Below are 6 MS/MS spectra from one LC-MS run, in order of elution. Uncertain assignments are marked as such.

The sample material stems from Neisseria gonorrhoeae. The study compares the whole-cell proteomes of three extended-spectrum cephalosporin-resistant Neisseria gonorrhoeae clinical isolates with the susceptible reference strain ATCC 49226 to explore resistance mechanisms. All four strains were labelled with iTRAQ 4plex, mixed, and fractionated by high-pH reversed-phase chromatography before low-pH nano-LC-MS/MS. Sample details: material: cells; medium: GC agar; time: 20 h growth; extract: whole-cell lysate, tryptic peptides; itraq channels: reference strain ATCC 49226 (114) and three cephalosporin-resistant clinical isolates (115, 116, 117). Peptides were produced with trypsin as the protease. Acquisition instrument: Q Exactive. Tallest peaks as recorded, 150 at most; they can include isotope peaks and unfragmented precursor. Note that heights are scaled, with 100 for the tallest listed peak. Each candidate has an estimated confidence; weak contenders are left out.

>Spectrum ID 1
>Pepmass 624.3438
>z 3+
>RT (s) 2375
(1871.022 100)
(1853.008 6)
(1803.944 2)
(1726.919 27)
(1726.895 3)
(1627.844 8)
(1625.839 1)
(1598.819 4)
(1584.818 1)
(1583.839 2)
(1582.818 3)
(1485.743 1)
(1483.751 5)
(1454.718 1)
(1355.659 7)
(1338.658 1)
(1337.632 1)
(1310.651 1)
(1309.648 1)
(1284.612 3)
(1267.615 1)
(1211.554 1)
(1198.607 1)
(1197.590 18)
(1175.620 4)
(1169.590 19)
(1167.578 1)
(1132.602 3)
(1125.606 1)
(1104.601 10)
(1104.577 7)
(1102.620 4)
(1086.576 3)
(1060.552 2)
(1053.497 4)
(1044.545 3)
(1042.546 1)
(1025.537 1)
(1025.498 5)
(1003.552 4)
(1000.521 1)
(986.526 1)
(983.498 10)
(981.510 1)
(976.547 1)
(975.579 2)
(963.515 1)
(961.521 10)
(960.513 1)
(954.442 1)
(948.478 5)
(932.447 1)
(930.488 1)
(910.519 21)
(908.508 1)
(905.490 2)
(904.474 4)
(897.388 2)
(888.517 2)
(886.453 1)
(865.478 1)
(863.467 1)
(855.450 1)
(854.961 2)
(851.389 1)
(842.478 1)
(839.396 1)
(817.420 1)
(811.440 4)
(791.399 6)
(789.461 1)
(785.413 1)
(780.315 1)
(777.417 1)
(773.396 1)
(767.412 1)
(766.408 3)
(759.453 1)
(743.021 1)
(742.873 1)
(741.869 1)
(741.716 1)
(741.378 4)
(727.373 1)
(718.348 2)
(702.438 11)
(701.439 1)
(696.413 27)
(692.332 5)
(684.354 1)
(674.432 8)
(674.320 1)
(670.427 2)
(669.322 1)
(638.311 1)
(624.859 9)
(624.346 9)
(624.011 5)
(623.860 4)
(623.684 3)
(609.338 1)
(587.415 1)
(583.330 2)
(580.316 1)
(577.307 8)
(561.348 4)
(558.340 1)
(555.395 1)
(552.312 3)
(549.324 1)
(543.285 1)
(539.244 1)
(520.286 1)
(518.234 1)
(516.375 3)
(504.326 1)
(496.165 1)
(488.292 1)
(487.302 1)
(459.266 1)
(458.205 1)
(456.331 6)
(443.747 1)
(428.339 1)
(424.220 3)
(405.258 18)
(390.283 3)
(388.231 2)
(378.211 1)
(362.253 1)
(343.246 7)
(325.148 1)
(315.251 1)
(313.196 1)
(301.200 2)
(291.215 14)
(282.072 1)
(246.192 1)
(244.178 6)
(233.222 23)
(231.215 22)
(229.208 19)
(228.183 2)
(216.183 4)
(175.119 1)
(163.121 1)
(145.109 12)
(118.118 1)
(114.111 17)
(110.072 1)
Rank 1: not identified
Precursor neutral mass: 1870.010 Da

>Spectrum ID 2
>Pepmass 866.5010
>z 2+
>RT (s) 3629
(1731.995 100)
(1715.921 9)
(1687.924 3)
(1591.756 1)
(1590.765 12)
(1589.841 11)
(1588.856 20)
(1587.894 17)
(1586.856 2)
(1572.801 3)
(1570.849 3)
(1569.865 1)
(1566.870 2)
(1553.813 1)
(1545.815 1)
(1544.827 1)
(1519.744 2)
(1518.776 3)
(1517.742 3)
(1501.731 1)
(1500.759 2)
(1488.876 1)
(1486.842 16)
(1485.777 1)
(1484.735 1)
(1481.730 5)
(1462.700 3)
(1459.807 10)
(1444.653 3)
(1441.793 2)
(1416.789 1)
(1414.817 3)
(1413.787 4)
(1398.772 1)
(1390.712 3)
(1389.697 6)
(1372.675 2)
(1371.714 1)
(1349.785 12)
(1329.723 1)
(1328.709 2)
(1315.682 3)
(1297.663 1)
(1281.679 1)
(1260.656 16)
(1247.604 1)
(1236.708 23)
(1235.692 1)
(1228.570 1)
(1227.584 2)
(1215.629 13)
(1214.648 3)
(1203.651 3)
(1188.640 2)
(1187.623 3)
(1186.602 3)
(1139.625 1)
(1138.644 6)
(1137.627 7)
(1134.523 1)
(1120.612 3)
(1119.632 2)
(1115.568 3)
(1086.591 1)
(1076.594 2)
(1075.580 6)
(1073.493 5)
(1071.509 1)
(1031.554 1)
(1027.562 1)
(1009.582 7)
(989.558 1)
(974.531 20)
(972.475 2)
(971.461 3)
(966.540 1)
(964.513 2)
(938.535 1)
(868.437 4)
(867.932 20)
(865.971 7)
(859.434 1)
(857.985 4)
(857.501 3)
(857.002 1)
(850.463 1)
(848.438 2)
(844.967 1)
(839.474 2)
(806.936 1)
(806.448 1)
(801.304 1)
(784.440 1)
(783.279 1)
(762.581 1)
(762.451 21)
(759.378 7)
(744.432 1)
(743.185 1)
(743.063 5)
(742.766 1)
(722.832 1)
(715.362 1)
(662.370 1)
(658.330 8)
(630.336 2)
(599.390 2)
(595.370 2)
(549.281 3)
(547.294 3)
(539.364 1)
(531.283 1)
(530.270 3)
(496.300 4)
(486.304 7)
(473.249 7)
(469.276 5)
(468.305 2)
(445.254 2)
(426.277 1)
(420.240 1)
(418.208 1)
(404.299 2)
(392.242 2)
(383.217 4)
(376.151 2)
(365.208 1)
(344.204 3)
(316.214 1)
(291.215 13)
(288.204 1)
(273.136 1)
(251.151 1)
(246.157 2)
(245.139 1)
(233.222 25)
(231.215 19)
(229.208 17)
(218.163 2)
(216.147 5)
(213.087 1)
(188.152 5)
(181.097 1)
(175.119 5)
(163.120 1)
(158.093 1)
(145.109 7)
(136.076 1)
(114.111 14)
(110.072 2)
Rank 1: [+144.1021]-THLVQAVGNELLK[+144.1021] + a sodium ion in place of a proton (+21.982 Da) (site open)
Probability correct: 90%
Precursor neutral mass: 1730.987 Da
Assignments:
291.22	y1
404.30	y2
839.47	y6
420.24	y6++
938.54	y7
1009.58	y8
1137.63	y9
1236.71	y10
1349.79	y11
1486.84	y12
246.16	b1
383.22	b2
496.30	b3
595.37	b4
1215.63	b10
1328.71	b11
1441.79	b12
1119.63	y9-H2O
1120.61	y9-NH3
365.21	b2-H2O
218.16	a1
468.31	a3
1187.62	a10
1413.79	a12
857.50	prec-H2O++
857.99	prec-NH3++
1732.00	prec
110.07	imm. H
145.11	tag ion
114.11	tag reporter
1329.72	b11 iso1

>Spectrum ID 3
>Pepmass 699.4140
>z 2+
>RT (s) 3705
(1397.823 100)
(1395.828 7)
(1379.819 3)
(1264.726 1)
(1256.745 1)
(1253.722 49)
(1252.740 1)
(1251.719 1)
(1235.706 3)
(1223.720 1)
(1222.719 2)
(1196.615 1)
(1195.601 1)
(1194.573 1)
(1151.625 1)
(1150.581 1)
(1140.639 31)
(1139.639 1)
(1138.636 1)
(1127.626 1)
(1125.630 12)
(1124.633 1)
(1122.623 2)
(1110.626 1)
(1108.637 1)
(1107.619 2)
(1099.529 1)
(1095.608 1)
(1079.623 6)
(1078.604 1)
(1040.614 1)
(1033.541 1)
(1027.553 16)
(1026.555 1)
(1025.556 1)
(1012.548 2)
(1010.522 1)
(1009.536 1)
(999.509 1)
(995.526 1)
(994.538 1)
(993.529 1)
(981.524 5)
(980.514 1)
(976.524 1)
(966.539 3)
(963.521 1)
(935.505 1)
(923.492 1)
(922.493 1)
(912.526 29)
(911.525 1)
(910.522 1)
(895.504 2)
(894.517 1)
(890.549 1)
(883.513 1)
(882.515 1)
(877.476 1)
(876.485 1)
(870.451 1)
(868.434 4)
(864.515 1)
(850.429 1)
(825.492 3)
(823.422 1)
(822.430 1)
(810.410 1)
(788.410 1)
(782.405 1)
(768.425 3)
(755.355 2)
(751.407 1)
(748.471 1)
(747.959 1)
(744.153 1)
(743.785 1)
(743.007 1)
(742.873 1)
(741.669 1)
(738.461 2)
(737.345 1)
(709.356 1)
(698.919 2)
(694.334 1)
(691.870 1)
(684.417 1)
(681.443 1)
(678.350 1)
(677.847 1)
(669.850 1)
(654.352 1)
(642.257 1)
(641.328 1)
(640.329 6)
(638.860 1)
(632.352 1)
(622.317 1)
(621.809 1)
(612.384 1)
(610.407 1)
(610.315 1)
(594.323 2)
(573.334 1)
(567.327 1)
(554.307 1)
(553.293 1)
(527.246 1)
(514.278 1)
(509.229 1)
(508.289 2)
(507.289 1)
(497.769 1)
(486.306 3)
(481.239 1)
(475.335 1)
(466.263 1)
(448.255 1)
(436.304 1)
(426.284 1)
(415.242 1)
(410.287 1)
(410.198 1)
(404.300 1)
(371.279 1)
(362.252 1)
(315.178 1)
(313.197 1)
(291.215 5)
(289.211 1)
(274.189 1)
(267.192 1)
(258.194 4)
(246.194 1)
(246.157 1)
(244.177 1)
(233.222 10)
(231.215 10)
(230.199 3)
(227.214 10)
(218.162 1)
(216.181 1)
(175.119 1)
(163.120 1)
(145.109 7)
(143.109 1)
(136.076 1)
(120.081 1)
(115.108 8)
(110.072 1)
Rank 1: not identified
Precursor neutral mass: 1396.813 Da

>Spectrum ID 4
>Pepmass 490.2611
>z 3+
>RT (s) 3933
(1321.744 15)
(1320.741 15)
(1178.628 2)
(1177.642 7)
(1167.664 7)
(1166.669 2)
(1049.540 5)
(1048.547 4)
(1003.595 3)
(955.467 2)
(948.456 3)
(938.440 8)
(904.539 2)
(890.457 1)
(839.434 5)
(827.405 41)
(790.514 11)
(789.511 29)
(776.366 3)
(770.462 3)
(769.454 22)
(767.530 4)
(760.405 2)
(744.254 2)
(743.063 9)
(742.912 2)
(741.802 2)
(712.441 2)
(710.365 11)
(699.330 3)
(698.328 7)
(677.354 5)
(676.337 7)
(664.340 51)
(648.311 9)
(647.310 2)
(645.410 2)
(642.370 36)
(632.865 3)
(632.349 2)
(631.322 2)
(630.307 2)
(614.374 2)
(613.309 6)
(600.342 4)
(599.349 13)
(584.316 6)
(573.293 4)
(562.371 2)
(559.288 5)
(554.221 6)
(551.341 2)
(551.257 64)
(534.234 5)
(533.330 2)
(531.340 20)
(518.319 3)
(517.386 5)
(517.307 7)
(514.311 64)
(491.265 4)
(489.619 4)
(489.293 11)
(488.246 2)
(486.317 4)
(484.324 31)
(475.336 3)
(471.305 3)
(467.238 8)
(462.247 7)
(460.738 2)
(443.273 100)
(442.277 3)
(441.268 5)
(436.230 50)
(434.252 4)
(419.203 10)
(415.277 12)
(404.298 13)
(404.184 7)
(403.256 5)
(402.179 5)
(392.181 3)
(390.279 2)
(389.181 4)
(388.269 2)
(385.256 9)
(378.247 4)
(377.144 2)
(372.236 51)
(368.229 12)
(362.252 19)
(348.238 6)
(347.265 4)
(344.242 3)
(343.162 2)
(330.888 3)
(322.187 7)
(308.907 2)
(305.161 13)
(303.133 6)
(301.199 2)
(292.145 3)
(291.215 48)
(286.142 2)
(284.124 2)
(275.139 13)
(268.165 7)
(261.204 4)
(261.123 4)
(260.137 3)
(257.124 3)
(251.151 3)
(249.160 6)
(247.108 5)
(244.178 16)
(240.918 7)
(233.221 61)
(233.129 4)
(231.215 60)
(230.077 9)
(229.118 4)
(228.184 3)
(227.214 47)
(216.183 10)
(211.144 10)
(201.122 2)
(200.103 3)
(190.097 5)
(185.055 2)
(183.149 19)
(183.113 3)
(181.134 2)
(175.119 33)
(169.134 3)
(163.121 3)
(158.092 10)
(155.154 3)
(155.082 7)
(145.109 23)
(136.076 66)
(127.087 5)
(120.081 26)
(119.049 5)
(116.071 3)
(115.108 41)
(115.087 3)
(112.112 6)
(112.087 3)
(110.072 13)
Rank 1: [+144.1021]-VQAAQYLN[+0.9840]NFR
Probability correct: 99%
PTMs: an iTRAQ 4-plex tag on the N-terminus and deamidation on N8 | Monoisotopic mass: 1467.7592 Da | Cleavages seen: 10 of 10 | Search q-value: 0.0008 | Precursor neutral mass: 1467.761 Da
Assignments:
175.12	y1
322.19	y2
436.23	y3
551.26	y4
664.34	y5
827.41	y6
955.47	y7
244.18	b1
372.24	b2
443.27	b3
514.31	b4
642.37	b5
158.09	y1-NH3
305.16	y2-NH3
419.20	y3-NH3
534.23	y4-NH3
647.31	y5-NH3
938.44	y7-NH3
216.18	a1
344.24	a2
415.28	a3
486.32	a4
614.37	a5
200.10	QA internal
201.12	LN[+0.9840]-CO internal
229.12	LN[+0.9840] internal
230.08	N[+0.9840]N internal
343.16	LN[+0.9840]N internal
377.14	N[+0.9840]NF internal
392.18	YLN[+0.9840] internal
112.09	imm. R-NH3
120.08	imm. F
136.08	imm. Y
145.11	tag ion
115.11	tag reporter

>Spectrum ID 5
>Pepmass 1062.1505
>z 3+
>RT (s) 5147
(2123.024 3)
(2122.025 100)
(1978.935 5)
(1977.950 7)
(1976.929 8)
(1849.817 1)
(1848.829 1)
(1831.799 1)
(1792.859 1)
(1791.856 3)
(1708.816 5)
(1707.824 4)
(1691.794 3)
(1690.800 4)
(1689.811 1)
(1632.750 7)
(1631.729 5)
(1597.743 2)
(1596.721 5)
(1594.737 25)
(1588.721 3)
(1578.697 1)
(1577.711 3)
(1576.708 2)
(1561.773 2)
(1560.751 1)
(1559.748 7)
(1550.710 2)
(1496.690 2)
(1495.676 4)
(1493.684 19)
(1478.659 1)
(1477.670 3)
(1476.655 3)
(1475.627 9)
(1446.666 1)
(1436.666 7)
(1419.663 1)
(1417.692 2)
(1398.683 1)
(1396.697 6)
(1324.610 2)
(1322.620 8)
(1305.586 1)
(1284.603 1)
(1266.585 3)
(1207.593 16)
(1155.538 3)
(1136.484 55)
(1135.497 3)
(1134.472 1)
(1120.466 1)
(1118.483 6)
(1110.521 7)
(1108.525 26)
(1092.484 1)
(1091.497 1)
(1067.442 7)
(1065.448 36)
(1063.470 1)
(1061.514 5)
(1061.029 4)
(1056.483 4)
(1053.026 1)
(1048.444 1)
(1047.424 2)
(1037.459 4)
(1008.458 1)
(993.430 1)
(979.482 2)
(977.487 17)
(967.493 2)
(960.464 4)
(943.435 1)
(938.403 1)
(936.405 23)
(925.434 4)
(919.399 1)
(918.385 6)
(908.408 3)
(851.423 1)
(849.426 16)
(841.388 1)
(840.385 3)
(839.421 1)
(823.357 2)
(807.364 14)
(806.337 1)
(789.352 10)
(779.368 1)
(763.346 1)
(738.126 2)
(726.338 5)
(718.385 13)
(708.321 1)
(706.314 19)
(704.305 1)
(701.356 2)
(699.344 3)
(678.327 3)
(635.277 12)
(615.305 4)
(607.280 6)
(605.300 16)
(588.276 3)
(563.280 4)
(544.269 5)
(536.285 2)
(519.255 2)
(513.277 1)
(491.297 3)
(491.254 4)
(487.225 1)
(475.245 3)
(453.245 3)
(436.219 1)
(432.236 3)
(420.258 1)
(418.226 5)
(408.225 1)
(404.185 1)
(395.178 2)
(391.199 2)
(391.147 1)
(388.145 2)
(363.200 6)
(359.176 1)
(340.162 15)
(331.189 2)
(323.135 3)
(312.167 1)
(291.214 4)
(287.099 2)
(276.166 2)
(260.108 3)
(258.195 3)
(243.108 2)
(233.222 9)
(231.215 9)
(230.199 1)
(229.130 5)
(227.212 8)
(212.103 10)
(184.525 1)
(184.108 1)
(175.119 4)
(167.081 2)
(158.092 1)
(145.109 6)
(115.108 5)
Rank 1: [+144.1021]-IC[+57.0215]GC[+57.0215]ATEEAPNQLTGNDVMQMLNQSTR picked at isotope +2
Probability correct: 98%
PTMs: an iTRAQ 4-plex tag on the N-terminus, carbamidomethylation on C2 and carbamidomethylation on C4 | Monoisotopic mass: 3181.4382 Da | Cleavages seen: 24 of 26 | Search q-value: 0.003 | Precursor neutral mass: 3183.430 Da (M+2 peak)
Assignments:
175.12	y1
276.17	y2
363.20	y3
491.25	y4
605.30	y5
718.39	y6
849.43	y7
977.49	y8
1108.53	y9
1207.59	y10
1322.62	y11
1436.67	y12
1493.68	y13
1594.74	y14
1707.82	y15
258.20	b1
418.23	b2
475.25	b3
635.28	b4
706.31	b5
807.36	b6
936.41	b7
1065.45	b8
1136.48	b9
1475.63	b12
1588.72	b13
158.09	y1-NH3
588.28	y5-NH3
701.36	y6-NH3
960.46	y8-NH3
1091.50	y9-NH3
1305.59	y11-NH3
1476.66	y13-NH3
1576.71	y14-H2O
1577.71	y14-NH3
1689.81	y15-H2O
1690.80	y15-NH3
789.35	b6-H2O
1118.48	b9-H2O
230.20	a1
607.28	a4
779.37	a6
908.41	a7
1037.46	a8
184.11	PN-CO internal
212.10	PN internal
243.11	NQ internal
260.11	MQ internal
287.10	GND internal
340.16	PNQ internal
359.18	VMQ internal
388.15	TGND internal
391.15	MQM internal
453.25	PNQL internal
145.11	tag ion
115.11	tag reporter
1477.67	y13-NH3 iso1
1691.79	y15-NH3 iso1
1708.82	y15 iso1

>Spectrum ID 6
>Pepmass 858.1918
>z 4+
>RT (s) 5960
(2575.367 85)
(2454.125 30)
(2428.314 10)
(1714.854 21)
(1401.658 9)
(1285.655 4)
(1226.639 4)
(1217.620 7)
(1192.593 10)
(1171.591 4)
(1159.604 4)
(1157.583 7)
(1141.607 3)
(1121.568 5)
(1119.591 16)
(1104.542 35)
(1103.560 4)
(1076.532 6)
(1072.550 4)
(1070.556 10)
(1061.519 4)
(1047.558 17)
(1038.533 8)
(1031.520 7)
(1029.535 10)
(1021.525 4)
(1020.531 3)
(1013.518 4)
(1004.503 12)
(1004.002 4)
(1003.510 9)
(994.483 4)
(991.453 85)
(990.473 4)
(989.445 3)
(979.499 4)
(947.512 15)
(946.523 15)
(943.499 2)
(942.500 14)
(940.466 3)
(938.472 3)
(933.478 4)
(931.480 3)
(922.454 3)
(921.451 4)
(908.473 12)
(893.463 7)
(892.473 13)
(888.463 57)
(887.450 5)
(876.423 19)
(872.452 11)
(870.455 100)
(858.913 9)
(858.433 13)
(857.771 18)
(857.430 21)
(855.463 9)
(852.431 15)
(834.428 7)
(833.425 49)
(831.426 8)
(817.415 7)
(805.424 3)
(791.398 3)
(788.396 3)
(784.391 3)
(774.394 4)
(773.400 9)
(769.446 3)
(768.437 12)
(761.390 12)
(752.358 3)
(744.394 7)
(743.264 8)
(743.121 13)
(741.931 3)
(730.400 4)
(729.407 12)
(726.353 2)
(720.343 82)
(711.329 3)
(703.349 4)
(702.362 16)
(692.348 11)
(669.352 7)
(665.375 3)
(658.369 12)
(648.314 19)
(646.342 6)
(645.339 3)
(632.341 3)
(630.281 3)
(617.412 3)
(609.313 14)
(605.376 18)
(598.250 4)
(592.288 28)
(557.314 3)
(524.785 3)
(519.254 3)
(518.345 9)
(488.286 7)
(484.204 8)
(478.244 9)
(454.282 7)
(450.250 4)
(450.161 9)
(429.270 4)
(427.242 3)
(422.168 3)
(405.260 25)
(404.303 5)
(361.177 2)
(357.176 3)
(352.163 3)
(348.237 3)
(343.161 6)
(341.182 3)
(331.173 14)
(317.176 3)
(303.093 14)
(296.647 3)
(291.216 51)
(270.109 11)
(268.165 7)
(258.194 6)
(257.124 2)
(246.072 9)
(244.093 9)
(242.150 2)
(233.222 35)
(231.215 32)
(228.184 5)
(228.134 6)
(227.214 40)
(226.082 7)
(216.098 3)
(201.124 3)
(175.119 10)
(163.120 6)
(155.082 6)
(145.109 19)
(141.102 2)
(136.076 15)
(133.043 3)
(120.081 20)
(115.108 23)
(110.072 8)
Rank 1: [+144.1021]-IDRDGAGISFTEFAYSLLQGYDFAELNK[+144.1021] picked at isotope +1
Probability correct: 30%
Alternatives: none of these, probability 70%
Precursor neutral mass: 3428.738 Da (M+1 peak)
Assignments:
291.22	y1
405.26	y2
518.35	y3
938.47	y15++
1076.53	y17++
258.19	b1
942.50	b8
1029.54	b9
994.48	b17++
592.29	y9-NH3++
1003.51	y16-NH3++
1159.60	b10-NH3
1714.85	prec++
120.08	imm. F
136.08	imm. Y
145.11	tag ion
115.11	tag reporter
943.50	b8 iso1